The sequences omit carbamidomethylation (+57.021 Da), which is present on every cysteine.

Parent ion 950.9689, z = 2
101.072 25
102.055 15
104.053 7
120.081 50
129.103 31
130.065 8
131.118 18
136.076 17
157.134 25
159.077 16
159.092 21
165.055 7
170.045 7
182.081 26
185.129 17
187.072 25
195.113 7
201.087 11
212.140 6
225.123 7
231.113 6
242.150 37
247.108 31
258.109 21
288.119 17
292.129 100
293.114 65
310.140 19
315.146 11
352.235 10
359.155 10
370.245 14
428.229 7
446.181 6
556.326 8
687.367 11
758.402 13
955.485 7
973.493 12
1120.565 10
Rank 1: KLQWMAGGTFTGEALQY
Conf.: secure, 99%
Elemental formula: C87H129N21O25S
Monoisotopic mass: 1899.9189 Da
Mass error: +2.3 ppm
Matched intensity: 64%
Cleavages seen: 8 of 16
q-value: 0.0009
Taxon: Mus musculus
Neutral mass: 1899.923 Da
Peptide ends: one end was not made by the enzyme
Order not fixed by the main ion series: K1-Q3, G7-T9, T11-L15
Fragment assignments: 182.081 y1 | 310.140 y2 | 370.245 b3 | 556.326 b4 | 687.367 b5 | 758.402 b6 | 973.493 b9 | 1120.565 b10 | 292.129 y2-H2O | 293.114 y2-NH3 | 352.235 b3-H2O | 955.485 b9-H2O | 258.109 internal-GEA | 288.119 internal-TGE | 359.155 internal-TGEA | 428.229 internal-LQW | 101.072 imm(Q) | 102.055 imm(E) | 104.053 imm(M) | 120.081 imm(F) | 136.076 imm(Y) | 159.092 imm(W)

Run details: Organism(s): Mus musculus. Conditions of this sample: material: plantaris tendon; genotype: wild type; treatment: mechanical overload; time: 14 days overload; extract: 4 M guanidine-HCl soluble fraction. The sample was digested using trypsin. Note that the instrument was Q Exactive.